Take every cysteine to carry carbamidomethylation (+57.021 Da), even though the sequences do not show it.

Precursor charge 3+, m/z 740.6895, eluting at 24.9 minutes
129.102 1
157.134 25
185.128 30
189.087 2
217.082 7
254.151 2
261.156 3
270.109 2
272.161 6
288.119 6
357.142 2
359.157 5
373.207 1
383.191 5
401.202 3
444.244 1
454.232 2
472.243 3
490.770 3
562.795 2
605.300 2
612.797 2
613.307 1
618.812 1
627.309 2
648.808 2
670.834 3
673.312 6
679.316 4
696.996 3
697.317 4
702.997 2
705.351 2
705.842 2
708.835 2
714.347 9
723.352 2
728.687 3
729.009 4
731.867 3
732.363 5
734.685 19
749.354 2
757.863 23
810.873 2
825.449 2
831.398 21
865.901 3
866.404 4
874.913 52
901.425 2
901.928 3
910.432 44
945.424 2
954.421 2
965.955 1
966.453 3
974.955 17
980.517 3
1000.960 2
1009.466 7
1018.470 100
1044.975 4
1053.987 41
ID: IASEASFSSSEGSPLSRHENK 99%
Elemental formula: C92H146N28O36
Calculated mass: 2219.0455 Da
Matched intensity: 89%
Precursor neutral mass: 2219.047 Da
Order not shown by the fragments: S10-E11, G12-S13, P14-E19, N20-K21
Fragment ions: 1018.470 [y19++], 874.913 [y16++], 910.432 [y17++], 1053.987 [y20++], 185.128 [b2], 157.134 [a2], 757.863 [y14++], 831.398 [y15++], 734.685 [parent-H2O+++], 974.955 [y18++], 714.347 [y13++], 1009.466 [y19-H2O++], 217.082 [internal SE], 272.161 [b3], 288.119 [internal ASE], 359.157 [internal ASEA], 383.191 [b4-H2O], 679.316 [y19+++], 866.404 [y16-NH3++], 1044.975 [y20-H2O++], 865.901 [y16-H2O++], 401.202 [b4], 261.156 [y2], 472.243 [b5], 670.834 [y12++], 490.770 [y8++], 966.453 [y18-H2O++ 13C], 901.928 [y17-H2O++ 13C], 270.109 [internal ASE-H2O], 749.354 [y14-NH3++], 189.087 [internal SE-CO], 901.425 [y17-H2O++], 254.151 [b3-H2O], 702.997 [y20+++], 454.232 [b5-H2O], 562.795 [y10++], 444.244 [a5], 965.955 [y18-H2O++], 373.207 [a4], 129.102 [y1-H2O]

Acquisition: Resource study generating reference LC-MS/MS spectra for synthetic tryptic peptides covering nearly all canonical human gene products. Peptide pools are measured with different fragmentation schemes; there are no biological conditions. Conditions of this sample: run type: standard. Ions fragmented via HCD. Source: synthetic peptides.